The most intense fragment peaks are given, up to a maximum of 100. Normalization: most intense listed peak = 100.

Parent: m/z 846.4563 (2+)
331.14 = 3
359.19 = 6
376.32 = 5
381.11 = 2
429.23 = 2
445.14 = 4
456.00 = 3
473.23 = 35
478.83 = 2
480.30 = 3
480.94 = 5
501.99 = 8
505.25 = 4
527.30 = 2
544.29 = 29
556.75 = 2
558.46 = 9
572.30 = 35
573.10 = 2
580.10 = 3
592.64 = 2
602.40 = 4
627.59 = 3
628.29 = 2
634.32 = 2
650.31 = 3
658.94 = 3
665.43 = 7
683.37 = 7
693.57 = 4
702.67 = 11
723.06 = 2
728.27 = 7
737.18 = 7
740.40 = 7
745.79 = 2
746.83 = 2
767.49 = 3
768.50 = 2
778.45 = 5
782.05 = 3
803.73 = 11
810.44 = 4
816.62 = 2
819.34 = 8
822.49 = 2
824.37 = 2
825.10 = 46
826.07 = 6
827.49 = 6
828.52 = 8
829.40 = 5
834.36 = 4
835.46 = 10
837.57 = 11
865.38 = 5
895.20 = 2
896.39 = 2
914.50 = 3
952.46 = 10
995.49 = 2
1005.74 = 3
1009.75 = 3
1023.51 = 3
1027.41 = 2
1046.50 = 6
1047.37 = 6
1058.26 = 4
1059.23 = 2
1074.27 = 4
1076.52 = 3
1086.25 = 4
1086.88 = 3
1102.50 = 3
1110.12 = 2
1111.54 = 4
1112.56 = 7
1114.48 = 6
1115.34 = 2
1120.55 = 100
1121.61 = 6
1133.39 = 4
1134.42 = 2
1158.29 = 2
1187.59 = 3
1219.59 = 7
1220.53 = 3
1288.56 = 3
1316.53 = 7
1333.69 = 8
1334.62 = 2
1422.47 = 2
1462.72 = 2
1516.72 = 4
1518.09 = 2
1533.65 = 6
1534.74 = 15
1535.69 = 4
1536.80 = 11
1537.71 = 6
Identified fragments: y1+ +K(+229.16) at 376.32, y2+ +E at 505.25, y3+ +C(+57.02) at 665.43, y4+ +L at 778.45, y5+ +S at 865.38, y6+ +S at 952.46, y7+ +A at 1023.51, y8+ +P at 1120.55, y9+ +V at 1219.59, y10+ +N at 1333.69, b2+ +(+229.16)-EN at 473.23, b3+ +V at 572.30, b5+ +PA at 740.40, b6+ +S at 827.49, b7+ +S at 914.50, b9+ +LC(+57.02) at 1187.59, b10+ +E at 1316.53, y8-H2O+ at 1102.50, b6-NH3+ at 810.44, a1+ at 331.14, a2+ at 445.14, a3+ at 544.29, precursor-H2O++ at 837.57, y8+ iso1 at 1121.61, y9+ iso1 at 1220.53, y10+ iso1 at 1334.62
Suggested sequence: (+229.16)-ENVPASSLC(+57.02)EK(+229.16) (confidence 99%)
Mass error: +0.9 ppm; Bond coverage: 10 of 10; Organism: Homo sapiens

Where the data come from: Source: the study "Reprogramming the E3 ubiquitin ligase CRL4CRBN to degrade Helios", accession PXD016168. The sample derives from Homo sapiens. Recorded for this sample: run type: fraction series; strain: Jurkat; material: cells; health: T-cell acute lymphoblastic leukemia cell line; time: 4 hours; tmt channels: vehicle (DMSO) x3, ALV1 1 µM, ALV2 1 µM; fraction: 5. The enzyme used for digestion was trypsin. MS/MS on Orbitrap Fusion Lumos, fragmentation by CID. Fragments were measured at unit resolution, so match them within 0.5 m/z.